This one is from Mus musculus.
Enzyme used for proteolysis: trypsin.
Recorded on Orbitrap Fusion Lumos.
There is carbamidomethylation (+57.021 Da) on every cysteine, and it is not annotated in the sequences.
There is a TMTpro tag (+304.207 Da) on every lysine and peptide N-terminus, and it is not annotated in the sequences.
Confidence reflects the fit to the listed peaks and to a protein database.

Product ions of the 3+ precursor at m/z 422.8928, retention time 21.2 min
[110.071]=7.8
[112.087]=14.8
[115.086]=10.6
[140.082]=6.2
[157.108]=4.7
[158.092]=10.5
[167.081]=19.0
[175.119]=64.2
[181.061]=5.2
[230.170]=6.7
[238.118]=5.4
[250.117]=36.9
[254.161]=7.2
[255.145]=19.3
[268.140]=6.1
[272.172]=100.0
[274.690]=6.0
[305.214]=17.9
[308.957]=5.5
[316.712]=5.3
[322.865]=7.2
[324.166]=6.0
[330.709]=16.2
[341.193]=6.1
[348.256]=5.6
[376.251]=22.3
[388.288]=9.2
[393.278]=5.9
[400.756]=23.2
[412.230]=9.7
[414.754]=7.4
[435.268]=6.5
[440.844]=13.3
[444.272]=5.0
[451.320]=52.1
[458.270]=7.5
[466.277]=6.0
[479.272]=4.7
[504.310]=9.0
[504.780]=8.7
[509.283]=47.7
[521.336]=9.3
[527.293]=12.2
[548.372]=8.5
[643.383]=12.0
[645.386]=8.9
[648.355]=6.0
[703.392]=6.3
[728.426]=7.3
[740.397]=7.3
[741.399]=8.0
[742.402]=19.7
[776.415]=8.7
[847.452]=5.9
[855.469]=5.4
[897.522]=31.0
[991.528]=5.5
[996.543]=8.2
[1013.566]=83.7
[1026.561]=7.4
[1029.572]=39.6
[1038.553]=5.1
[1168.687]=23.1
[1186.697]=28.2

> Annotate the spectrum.
175.12  y1 +R
272.17  y2 +P
376.25  b1 +A
504.31  b2 +Q
330.71  b3++ +R
414.75  b5++ +PA
157.11  y1-H2O
158.09  y1-NH3
254.16  y2-H2O
255.15  y2-NH3
341.19  y3-H3PO4
412.23  y4-H3PO4
509.28  y5-H3PO4
643.38  b3-NH3
897.52  b6-H3PO4
348.26  a1
112.09  Imm-R-NH3
305.21  cleaved tag

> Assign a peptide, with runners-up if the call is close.
AQRPAS[+79.9663]PR - secure, 99%

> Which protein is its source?
Structure-specific endonuclease subunit SLX4 (Slx4, Q6P1D7), residues 149 to 156.